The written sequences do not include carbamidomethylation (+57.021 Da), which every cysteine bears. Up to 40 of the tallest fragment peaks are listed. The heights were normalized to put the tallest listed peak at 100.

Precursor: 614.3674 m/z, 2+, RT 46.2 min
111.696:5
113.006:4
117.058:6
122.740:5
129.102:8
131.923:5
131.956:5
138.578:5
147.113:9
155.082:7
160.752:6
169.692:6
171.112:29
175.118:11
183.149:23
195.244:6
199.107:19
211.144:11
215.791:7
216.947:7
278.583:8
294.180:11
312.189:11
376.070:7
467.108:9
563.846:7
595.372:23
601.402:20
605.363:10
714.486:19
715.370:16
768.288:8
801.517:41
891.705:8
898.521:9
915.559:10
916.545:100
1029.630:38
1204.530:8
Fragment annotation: 175.118: y1; 601.402: y5; 714.486: y6; 801.517: y7; 916.545: y8; 1029.630: y9; 563.846: y10 2+; 199.107: b2; 312.189: b3; 294.180: b3-H2O; 171.112: a2; 605.363: precursor-H2O 2+; 183.149: int PL-CO; 211.144: int PL
Peptide matches: {"TPLN(+0.98)SILLLSR": 0.99}
Formula: C55H98N14O17; Monoisotopic mass: 1226.7234 Da; Error: -2.6 ppm; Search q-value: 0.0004; From protein: histidine kinase (Fjoh_3354, A5FEK4); Residues: 532-542; Measured neutral mass: 1226.720 Da; Residues the ladder does not order: L7-S10

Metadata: Derived from Flavobacterium johnsoniae UW101. Sample conditions: strain: UW101; extract: SDS-PAGE gel bands, trypsin digest. Digestion: trypsin. Instrument of acquisition: Orbitrap Fusion Lumos.